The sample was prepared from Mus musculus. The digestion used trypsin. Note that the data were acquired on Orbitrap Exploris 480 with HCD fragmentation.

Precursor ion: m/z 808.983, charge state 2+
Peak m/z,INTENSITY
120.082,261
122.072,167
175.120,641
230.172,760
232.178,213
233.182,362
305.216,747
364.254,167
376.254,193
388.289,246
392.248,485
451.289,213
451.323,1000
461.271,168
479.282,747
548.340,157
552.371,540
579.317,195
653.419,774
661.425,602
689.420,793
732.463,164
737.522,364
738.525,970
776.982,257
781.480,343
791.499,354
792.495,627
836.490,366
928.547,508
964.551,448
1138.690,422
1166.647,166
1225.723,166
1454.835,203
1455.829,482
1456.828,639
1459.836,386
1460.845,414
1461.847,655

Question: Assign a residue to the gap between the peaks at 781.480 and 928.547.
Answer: The gap is 147.067, which matches phenylalanine (F), residue mass 147.068.

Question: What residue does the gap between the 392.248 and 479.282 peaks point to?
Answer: They sit 87.034 apart, and that matches serine (S) (residue mass 87.032).

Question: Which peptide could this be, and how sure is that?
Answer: (tmtpro)-SSPIFQTTK(tmtpro) (0.99)

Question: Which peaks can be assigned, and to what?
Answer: 120.082 -> immonium F | 305.216 -> whole tag | 364.254 -> a1+ | 392.248 -> b1+ | 451.289 -> a2+ | 451.323 -> y1+ | 461.271 -> b2-H2O+ | 479.282 -> b2+ | 548.340 -> a3+ | 552.371 -> y2+ | 653.419 -> y3+ | 661.425 -> a4+ | 689.420 -> b4+ | 781.480 -> y4+ | 836.490 -> b5+ | 928.547 -> y5+ | 964.551 -> b6+ | 1138.690 -> y7+ | 1166.647 -> b8+ | 1225.723 -> y8+